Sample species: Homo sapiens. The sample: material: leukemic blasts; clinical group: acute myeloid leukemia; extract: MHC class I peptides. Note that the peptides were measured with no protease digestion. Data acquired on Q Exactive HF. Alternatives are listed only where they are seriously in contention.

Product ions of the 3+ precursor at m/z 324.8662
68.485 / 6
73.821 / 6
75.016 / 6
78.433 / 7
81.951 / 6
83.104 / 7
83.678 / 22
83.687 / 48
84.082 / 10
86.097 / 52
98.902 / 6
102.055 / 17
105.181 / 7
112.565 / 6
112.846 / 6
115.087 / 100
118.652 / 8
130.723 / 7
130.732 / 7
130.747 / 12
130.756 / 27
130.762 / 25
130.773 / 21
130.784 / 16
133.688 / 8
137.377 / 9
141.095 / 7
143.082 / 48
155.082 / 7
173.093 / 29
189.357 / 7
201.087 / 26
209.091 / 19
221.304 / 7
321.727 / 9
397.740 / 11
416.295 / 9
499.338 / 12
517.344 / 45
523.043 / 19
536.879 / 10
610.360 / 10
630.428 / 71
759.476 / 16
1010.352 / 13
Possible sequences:
* AAAEITRKL (almost certain, 99%)
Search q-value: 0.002
Protein: Nucleolar protein 56 (NOP56, O00567)
Residues: 431-439
Protein's organism: Homo sapiens
Order taken from the database: R7-L9
What each peak is:
416.295 y3
517.344 y4
630.428 y5
759.476 y6
143.082 b2
499.338 y4-18
115.087 a2
173.093 AE-28 internal
201.087 AE internal
84.082 immonium K-17
86.097 immonium L/I
102.055 immonium E